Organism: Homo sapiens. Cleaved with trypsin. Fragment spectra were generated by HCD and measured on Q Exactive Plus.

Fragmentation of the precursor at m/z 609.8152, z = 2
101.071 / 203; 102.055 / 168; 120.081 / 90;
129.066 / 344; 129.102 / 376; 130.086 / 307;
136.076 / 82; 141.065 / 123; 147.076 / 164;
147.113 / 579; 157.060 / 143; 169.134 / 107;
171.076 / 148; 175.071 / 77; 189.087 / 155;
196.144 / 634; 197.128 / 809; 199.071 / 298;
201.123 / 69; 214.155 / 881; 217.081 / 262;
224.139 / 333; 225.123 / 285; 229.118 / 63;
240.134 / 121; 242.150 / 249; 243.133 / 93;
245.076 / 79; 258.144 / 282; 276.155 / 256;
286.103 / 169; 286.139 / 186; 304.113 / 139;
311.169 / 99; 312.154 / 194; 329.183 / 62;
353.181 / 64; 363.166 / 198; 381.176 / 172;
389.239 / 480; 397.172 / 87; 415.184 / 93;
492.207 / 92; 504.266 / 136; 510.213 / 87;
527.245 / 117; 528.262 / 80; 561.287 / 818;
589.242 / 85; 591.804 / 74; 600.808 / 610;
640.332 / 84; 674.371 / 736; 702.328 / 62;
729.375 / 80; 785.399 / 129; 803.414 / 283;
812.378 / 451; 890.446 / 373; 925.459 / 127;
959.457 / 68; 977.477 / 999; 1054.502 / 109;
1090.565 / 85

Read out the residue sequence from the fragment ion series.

Precursor at m/z 609.8152 and 2+, hence neutral mass 1217.616 Da.

The y series is read from the C-terminus and starts from water plus a proton (19.018):
y1 147.113: +128.095 = K
y2 276.155: +129.042 = E
y3 389.239: +113.084 = L/I
y4 504.266: +115.027 = D
y5 561.287: +57.021 = G
y6 674.371: +113.084 = L/I
y7 803.414: +129.043 = E
y8 890.446: +87.032 = S
y9 977.477: +87.031 = S
y10 1090.565: +113.088 = L/I
Subtract the last y ion from the whole peptide (MH+): 128.06 = Q

Reading from the N-terminal end, the b series starts at a proton (1.007):
b2 242.150: +241.143 = a gap, perhaps L/I + Q
b3 329.183: +87.033 = S

Matched peptide: QLSSELGDLEK. Calculated mass: 1217.614 Da. Telling L from I takes more than these masses.

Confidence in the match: secure
Peak annotations: 147.113 y1, 276.155 y2, 389.239 y3, 504.266 y4, 561.287 y5, 674.371 y6, 803.414 y7, 890.446 y8, 977.477 y9, 1090.565 y10, 242.150 b2, 329.183 b3, 129.102 y1-H2O, 130.086 y1-NH3, 258.144 y2-H2O, 785.399 y7-H2O, 224.139 b2-H2O, 225.123 b2-NH3, 311.169 b3-H2O, 312.154 b3-NH3, 527.245 b5-H2O, 640.332 b6-H2O, 812.378 b8-H2O, 925.459 b9-H2O, 1054.502 b10-H2O, 101.071 a1, 214.155 a2, 600.808 precursor-H2O++, 147.076 int(SS-CO), 157.060 int(SS-H2O), 175.071 int(SS), 189.087 int(SE-CO), 199.071 int(SE-H2O), 201.123 int(LS), 217.081 int(SE), 229.118 int(DL), 243.133 int(EL), 286.103 int(SSE-H2O), 286.139 int(LGD), 304.113 int(SSE), 415.184 int(ELGD), 102.055 imm E